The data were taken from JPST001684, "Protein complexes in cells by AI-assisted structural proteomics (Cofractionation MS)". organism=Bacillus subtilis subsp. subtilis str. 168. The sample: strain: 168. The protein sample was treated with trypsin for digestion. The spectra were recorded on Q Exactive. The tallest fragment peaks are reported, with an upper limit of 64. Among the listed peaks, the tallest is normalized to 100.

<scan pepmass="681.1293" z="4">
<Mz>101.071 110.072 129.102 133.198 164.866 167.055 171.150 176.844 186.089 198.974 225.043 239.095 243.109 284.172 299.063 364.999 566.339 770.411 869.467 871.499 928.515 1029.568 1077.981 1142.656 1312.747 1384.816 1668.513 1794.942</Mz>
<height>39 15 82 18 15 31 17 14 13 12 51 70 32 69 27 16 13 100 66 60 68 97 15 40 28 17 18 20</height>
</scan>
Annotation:
- 284.172: y2 +HK
- 871.499: y7
- 928.515: y8 +G
- 1029.568: y9 +T
- 1142.656: y10 +L
- 1312.747: y12 +GL
- 770.411: b8
- 869.467: b9 +V
- 129.102: y1-H2O
- 243.109: int GGQ
- 101.071: imm Q
- 110.072: imm H
Possible peptides:
- LKDPSSAAVVGGQQAGLLTGPLYTIHK - 90%
PTMs: none; Calculated mass: 2720.4861 Da; Error: +0.7 ppm; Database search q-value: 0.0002; Protein: Putative cysteine ligase BshC (bshC, P55342); Precursor neutral mass: 2720.488 Da